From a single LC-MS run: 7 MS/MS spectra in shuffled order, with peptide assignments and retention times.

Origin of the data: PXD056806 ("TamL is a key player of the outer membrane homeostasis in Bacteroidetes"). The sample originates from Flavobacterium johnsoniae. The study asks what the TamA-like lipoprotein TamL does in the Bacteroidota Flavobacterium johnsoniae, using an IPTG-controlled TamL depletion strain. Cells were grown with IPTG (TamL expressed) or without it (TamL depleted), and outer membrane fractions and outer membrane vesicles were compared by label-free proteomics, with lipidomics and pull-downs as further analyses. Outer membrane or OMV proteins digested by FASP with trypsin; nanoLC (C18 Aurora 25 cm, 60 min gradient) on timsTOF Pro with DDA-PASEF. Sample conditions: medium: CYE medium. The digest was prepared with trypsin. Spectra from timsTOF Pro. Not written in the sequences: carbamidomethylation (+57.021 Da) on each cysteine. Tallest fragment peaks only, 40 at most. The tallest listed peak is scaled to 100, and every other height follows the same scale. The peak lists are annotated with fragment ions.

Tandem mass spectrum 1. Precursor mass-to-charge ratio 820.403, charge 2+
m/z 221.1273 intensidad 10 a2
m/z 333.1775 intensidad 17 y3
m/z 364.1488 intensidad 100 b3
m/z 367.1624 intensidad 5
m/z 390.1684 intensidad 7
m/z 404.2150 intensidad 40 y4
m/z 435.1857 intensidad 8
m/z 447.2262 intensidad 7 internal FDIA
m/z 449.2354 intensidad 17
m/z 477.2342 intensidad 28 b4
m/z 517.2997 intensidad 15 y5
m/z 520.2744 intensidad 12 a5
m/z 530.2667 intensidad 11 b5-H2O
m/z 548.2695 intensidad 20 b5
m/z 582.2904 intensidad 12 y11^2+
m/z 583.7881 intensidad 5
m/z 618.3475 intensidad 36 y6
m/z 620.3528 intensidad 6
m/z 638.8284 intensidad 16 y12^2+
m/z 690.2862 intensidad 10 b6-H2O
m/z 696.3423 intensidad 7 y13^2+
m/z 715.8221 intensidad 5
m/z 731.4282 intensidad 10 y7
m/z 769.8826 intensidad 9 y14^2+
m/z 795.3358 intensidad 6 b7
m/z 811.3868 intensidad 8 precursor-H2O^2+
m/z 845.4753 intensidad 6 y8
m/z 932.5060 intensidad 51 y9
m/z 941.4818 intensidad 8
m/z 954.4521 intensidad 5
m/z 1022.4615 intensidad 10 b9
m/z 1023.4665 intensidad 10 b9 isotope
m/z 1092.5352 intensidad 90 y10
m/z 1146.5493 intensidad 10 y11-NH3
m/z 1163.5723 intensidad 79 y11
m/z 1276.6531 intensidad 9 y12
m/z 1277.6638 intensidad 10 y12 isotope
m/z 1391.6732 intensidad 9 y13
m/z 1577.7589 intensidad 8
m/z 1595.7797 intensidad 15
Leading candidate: TFDIACSNITIAGEK
Certainty: 99%
Elution time: 63.2 minutes

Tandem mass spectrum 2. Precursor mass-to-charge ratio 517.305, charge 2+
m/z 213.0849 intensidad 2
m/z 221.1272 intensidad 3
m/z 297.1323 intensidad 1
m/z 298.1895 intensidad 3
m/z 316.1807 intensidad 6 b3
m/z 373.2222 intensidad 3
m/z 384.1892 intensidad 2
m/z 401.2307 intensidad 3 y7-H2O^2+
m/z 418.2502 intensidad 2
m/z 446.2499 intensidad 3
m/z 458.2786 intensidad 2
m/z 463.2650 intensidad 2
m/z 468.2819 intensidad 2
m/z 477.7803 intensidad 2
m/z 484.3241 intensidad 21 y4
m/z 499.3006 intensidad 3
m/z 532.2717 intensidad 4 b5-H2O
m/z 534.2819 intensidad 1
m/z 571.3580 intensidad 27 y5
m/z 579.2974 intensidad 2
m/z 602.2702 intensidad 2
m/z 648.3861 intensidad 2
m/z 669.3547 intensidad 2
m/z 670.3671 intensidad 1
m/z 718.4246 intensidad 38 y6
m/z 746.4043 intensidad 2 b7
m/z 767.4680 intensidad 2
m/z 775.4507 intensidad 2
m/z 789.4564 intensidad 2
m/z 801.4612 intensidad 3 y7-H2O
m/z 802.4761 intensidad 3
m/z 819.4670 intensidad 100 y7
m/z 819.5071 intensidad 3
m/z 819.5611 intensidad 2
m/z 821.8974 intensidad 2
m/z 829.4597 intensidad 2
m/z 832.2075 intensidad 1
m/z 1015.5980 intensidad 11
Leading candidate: TITFSPVLR
Certainty: 99%
Elution time: 62.3 minutes

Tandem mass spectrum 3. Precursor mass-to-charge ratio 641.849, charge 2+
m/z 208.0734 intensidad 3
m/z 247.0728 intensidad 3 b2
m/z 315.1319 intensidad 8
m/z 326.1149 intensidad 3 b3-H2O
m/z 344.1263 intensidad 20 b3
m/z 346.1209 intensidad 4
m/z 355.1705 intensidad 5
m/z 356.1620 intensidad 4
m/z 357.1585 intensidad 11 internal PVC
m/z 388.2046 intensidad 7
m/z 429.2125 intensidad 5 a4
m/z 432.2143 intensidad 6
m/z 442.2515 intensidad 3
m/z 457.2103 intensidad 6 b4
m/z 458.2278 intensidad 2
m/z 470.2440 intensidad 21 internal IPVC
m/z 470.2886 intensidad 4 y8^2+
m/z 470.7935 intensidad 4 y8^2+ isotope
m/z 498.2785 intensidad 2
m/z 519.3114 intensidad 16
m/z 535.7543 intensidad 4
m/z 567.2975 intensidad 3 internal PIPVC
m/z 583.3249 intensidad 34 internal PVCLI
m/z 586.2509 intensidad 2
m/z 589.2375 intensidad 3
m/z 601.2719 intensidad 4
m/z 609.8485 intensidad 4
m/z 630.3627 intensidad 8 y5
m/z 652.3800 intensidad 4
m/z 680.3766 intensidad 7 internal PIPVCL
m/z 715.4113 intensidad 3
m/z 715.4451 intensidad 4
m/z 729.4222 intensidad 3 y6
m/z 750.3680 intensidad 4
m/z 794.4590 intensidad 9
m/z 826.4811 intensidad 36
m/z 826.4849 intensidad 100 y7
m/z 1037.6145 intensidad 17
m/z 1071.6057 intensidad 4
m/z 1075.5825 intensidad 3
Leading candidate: MDPIPVCLIPK
Certainty: 99%
Elution time: 74.9 minutes

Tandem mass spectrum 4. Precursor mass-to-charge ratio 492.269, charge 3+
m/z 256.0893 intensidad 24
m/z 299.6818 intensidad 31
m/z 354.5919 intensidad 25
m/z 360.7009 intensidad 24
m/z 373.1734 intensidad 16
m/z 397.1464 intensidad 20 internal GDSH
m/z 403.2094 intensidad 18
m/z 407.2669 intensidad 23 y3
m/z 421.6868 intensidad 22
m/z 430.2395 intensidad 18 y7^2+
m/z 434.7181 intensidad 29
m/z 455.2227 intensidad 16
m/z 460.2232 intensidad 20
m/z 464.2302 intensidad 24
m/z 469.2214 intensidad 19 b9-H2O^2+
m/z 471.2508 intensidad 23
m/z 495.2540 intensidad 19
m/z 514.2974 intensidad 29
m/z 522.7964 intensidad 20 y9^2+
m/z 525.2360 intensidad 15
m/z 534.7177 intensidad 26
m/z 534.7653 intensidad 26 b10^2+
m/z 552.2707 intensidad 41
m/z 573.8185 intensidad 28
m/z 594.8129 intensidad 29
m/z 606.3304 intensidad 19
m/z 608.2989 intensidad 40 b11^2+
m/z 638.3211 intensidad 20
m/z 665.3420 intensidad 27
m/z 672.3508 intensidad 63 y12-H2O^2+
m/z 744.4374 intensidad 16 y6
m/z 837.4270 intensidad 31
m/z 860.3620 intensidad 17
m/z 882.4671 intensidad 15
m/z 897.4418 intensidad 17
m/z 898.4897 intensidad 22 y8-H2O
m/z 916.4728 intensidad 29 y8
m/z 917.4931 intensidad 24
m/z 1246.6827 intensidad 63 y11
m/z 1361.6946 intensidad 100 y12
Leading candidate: IDTTKGDSHIFIK
Certainty: 99%
Elution time: 28.7 minutes

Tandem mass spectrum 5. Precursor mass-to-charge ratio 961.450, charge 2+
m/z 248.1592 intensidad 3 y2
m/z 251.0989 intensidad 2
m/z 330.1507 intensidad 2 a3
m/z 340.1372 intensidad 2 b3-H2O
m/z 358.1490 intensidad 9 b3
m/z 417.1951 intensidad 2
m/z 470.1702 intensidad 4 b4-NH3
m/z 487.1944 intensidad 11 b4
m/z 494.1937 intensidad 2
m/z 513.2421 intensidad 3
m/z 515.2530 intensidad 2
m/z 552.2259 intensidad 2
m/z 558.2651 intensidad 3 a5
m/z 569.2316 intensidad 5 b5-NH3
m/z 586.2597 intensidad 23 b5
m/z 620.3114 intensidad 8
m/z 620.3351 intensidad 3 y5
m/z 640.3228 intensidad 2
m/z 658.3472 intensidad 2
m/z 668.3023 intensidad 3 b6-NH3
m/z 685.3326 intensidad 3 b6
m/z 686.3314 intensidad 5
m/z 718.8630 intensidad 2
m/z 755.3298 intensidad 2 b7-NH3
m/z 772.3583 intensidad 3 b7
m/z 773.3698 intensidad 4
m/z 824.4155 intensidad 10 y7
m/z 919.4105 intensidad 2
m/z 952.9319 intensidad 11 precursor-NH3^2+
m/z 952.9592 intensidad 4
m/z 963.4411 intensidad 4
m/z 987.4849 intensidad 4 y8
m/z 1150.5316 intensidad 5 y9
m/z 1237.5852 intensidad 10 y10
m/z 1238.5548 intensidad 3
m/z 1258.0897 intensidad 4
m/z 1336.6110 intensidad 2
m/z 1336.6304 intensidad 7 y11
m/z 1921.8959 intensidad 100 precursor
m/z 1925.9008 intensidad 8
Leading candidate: GNWEVVSYYGFDEKTK
Certainty: 99%
Elution time: 62.8 minutes

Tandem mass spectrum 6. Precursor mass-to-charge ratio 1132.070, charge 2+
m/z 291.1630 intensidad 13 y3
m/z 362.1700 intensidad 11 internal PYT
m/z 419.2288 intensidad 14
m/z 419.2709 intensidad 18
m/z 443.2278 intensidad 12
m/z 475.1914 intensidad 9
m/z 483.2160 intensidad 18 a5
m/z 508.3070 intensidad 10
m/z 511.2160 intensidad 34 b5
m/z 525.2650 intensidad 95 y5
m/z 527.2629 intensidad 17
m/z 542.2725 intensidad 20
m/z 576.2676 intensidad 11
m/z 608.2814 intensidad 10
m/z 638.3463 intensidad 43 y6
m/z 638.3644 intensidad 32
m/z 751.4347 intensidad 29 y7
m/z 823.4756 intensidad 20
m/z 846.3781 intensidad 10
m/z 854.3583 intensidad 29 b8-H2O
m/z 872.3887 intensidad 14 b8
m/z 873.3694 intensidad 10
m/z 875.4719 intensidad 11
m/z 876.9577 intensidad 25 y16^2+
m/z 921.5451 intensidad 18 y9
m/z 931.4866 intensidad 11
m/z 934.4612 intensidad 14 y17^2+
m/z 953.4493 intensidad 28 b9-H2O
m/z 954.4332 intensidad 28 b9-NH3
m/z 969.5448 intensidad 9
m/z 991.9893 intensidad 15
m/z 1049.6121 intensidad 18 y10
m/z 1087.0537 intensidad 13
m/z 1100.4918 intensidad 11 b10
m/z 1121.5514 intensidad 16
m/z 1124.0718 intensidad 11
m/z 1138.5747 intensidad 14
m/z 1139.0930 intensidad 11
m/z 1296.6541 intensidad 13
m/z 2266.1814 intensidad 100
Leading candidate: (pyro)-QGLNDPYTVENQVAIIYAGSK
Certainty: 99%
Elution time: 77.7 minutes

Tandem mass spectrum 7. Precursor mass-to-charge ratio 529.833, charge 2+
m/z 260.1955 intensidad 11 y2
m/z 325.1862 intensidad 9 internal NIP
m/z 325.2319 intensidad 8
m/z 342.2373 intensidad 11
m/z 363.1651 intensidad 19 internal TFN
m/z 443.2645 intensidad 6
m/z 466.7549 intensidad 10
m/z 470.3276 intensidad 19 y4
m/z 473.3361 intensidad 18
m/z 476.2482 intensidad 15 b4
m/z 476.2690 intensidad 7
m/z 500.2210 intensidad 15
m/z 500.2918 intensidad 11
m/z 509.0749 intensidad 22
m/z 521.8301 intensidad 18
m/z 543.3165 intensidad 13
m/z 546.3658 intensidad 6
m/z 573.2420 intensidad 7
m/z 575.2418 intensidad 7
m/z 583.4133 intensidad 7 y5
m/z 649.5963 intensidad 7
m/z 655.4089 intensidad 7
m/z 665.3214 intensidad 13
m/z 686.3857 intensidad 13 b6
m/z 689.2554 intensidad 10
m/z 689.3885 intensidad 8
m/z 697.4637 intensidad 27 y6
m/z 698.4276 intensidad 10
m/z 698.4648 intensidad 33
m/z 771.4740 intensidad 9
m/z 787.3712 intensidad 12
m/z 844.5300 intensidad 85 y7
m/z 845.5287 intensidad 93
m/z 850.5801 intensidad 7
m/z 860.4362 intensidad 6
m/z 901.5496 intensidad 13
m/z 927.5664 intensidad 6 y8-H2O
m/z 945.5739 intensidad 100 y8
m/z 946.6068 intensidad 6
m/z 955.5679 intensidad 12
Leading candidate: ITFNIPILK
Certainty: 99%
Elution time: 76.8 minutes